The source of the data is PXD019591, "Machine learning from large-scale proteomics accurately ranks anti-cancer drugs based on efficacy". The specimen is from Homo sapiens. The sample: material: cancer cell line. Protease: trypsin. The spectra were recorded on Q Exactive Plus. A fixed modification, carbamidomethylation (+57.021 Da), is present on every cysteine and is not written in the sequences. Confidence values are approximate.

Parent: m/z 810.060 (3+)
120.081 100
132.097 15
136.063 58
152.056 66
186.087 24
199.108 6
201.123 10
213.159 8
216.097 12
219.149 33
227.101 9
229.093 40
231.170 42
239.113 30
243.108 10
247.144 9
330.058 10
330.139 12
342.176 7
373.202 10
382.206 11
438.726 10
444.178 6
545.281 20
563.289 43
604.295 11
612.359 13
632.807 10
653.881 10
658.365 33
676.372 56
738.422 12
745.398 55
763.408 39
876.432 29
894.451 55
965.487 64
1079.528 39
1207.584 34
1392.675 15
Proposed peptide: HTGPGLLSMANQGQNTNNSQFVI - 99%
Modifications: none; Formula: C102H162N32O35S; Theoretical neutral mass: 2427.1601 Da; Bonds covered: 11 of 22; From protein: E3 SUMO-protein ligase RanBP2 (RANBP2, P49792); Residues: 3152-3174; Species: Homo sapiens; Peptide ends: one end was not made by the enzyme; Order not shown by the fragments: H1-T2, G3-L6, N15-F21, V22-I23
Labelled peaks: [(120.081, "imm F"), (186.087, "int AN"), (201.123, "int LS"), (213.159, "y2-H2O"), (216.097, "int NT"), (219.149, "int FV-CO"), (229.093, "int NN"), (231.170, "y2"), (239.113, "b2"), (243.108, "int NQ"), (247.144, "int FV"), (330.139, "int NTN"), (373.202, "b8-H2O²⁺"), (382.206, "b8²⁺"), (438.726, "b9-H2O²⁺"), (545.281, "b6-H2O"), (563.289, "b6"), (604.295, "b12²⁺"), (632.807, "b13²⁺"), (658.365, "b7-H2O"), (676.372, "b7"), (745.398, "b8-H2O"), (763.408, "b8"), (876.432, "b9-H2O"), (894.451, "b9"), (965.487, "b10"), (1079.528, "b11"), (1207.584, "b12"), (1392.675, "b14")]